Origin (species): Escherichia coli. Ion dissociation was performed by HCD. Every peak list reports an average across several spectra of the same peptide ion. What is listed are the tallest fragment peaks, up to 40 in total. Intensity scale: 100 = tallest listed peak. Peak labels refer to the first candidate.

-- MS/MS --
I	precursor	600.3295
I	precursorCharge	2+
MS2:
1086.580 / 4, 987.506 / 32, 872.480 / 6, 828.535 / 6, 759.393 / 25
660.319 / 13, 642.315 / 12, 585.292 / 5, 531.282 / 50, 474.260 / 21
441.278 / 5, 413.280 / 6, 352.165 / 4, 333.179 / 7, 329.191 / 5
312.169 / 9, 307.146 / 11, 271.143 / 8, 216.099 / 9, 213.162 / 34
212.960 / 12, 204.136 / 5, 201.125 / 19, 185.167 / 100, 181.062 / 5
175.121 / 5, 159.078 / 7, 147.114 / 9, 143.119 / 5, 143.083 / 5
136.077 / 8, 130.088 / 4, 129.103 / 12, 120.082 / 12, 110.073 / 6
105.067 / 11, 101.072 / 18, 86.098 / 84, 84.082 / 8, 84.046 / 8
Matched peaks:
* 147.114 = y(1) +K
* 333.179 = y(2) +E(cam)
* 531.282 = y(4) +PT
* 660.319 = y(5) +E
* 759.393 = y(6) +V
* 872.480 = y(7) +I
* 987.506 = y(8) +D
* 1086.580 = y(9) +V
* 213.162 = b(2) +LV
* 441.278 = b(4) +DI
* 129.103 = y(1)-H2O
* 130.088 = y(1)-NH3
* 642.315 = y(5)-H2O
* 185.167 = a(2)
* 413.280 = a(4)
* 84.046 = immonium E-H2O
* 84.082 = immonium K-NH3
* 86.098 = immonium L/I
Best hit: LVDIVEPTE(cam)K
Posterior probability: 95%
Modifications: carbamidomethylation on E9; Formula: C53H90N12O19; Bonds covered: 8 of 9; Protein match: Small ribosomal subunit protein uS10 (rpsJ, P0A7R5); Residues: 73-82; Species: Escherichia coli; Residues whose order the peaks leave open: P7-T8